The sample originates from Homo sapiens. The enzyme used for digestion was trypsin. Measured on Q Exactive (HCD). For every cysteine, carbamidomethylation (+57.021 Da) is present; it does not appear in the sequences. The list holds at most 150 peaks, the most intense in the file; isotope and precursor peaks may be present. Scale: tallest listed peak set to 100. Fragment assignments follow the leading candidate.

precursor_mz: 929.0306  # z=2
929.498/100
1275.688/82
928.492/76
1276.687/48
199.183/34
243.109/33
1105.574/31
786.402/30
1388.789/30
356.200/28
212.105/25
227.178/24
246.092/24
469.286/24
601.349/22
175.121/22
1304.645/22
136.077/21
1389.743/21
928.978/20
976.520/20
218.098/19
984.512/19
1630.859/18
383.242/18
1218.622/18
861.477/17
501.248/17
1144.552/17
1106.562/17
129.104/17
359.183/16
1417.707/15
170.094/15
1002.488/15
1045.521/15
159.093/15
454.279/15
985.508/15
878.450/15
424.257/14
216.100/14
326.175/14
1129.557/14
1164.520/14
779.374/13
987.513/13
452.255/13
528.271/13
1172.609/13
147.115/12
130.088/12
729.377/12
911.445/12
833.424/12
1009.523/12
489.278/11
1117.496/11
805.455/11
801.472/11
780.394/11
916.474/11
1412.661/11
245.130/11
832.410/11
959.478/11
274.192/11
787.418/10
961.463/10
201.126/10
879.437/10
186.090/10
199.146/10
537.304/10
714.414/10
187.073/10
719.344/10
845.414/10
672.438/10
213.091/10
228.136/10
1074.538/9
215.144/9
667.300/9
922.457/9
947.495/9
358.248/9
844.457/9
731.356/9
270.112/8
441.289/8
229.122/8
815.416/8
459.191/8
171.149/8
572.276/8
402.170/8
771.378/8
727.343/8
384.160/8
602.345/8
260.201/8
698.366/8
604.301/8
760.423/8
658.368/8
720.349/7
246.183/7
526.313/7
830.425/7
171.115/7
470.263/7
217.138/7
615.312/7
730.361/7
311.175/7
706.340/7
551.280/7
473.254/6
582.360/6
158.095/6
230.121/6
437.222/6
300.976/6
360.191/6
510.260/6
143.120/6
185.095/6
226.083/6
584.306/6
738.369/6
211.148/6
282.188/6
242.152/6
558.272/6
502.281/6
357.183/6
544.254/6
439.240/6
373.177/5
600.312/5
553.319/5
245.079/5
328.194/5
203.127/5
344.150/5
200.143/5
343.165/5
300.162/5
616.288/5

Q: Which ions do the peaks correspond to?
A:
- y11, 1275.688
- y11 iso1, 1276.687
- a2, 199.183
- int. GGQ, 243.109
- y9, 1105.574
- y12, 1388.789
- b2, 227.178
- b5, 469.286
- y5, 601.349
- y8, 976.520
- y15, 1630.859
- y3, 383.242
- y1-H2O, 129.104
- y4, 454.279
- b5-NH3, 452.255
- y1, 147.115
- y1-NH3, 130.088
- y14^2, 787.418
- int. LGG, 228.136
- y7-NH3, 844.457
- y2, 246.183
- b6, 582.360

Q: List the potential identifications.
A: LLGGQIGLEDFIFAHVK, probability 0.95

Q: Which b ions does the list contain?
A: b2, b5 and b6.

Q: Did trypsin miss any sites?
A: Zero missed sites.